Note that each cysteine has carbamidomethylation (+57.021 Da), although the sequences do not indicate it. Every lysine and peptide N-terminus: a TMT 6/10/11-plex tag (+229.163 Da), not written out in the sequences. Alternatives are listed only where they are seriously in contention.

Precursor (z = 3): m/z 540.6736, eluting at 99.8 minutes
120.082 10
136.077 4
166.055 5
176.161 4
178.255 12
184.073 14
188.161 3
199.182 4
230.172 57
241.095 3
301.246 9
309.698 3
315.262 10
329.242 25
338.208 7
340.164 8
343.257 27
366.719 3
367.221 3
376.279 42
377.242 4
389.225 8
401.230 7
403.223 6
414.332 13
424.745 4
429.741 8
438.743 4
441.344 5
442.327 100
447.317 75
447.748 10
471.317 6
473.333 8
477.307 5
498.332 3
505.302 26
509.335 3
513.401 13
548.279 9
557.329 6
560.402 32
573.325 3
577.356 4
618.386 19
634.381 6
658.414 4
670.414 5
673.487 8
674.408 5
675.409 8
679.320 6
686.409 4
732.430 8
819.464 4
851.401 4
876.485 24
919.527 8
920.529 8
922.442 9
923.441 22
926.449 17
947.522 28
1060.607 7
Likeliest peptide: FGAIGGSGALLAK
Confidence in the match: confident
Formula: C69[13C]8H128N16[15N]2O19
Theoretical neutral mass: 1618.9812 Da
Cleavages seen: 11 of 12
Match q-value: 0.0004
Protein: Hydro-lyase, Fe-S type, tartrate/fumarate subfamily, beta subunit (Dhaf_4396, B8FVJ9)
Residues: 123-135
Species: Desulfitobacterium hafniense
Observed mass: 1618.999 Da
Cleavage: one end was not made by the enzyme
Stretches of unproven order: G2-A3
Annotated peaks: 120.082: imm(F); 230.172: intact tag; 376.279: y(1); 377.242: b(1); 447.317: y(2); 477.307: a(3); 505.302: b(3); 560.402: y(3); 618.386: b(4); 673.487: y(4); 675.409: b(5); 732.430: b(6); 819.464: b(7); 876.485: b(8); 919.527: a(9); 920.529: a(9) isotope; 947.522: b(9); 1060.607: b(10)

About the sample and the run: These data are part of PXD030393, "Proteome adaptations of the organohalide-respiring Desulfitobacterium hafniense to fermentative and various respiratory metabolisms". Taxonomy: Desulfitobacterium hafniense DCB-2. Conditions of this sample: strain: DCB-2; material: cells; extract: OFF-Gel peptide fraction; fraction: 12. The protein sample was treated with trypsin for digestion. The mass spectrometer used was Orbitrap Fusion Lumos, with HCD as the fragmentation method.